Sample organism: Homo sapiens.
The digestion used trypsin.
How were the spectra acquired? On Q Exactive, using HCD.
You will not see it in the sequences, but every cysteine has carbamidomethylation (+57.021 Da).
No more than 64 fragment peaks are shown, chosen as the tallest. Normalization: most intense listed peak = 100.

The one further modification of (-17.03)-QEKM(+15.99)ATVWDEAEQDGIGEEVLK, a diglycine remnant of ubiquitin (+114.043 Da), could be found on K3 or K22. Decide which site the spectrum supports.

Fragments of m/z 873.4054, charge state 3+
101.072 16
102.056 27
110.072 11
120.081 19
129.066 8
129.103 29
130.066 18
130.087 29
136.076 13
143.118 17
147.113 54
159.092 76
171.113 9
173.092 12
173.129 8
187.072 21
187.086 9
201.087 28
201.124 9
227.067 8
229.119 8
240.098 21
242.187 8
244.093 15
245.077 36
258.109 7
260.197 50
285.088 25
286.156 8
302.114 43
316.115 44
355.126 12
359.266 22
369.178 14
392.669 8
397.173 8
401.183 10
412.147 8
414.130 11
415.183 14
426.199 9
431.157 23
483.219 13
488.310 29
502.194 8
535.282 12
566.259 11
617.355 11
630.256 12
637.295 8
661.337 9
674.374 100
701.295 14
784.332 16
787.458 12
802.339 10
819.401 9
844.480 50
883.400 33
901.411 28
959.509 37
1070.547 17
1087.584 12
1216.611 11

K3 carries the modification: (-17.03)-QEK(+114.04)M(+15.99)ATVWDEAEQDGIGEEVLK. The assignment to K3 agrees with y1 at 147.113, y6 at 674.374 and y8 at 844.480, while the assignment to K22 does not.

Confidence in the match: 99%
Identified fragments: y6 = 674.374; W immonium = 159.092; y1 = 147.113; y8 = 844.480; y2 = 260.197; internal DEA = 316.115; internal WD = 302.114; y9 = 959.509; internal DE = 245.077; b7-H2O = 883.400; y4 = 488.310; y1-NH3 = 130.087; y1-H2O = 129.103; internal EA = 201.087; b7 = 901.411; E immonium = 102.056; internal WDE = 431.157; y3 = 359.266; internal EQ-H2O = 240.098; internal GE = 187.072; y10-NH3 = 1070.547; internal GI-CO = 143.118; b6-H2O = 784.332; Q immonium = 101.072; internal QD = 244.093; internal GEEV = 415.183; b5 = 701.295; b3 = 483.219; b4 = 630.256; internal AT = 173.092; y7 = 787.458; y10-H2O++ = 535.282; y11 = 1216.611; b4-CH4SO = 566.259; y5 = 617.355; internal VWD = 401.183; b6 = 802.339; internal GI = 171.113; internal TV = 201.124; internal VW = 286.156; b5-CH4SO = 637.295; internal WDEA = 502.194; b6-H2O++ = 392.669; internal EV = 229.119; internal DE-H2O = 227.067; internal TV-CO = 173.129; y2-H2O = 242.187; internal EQ = 258.109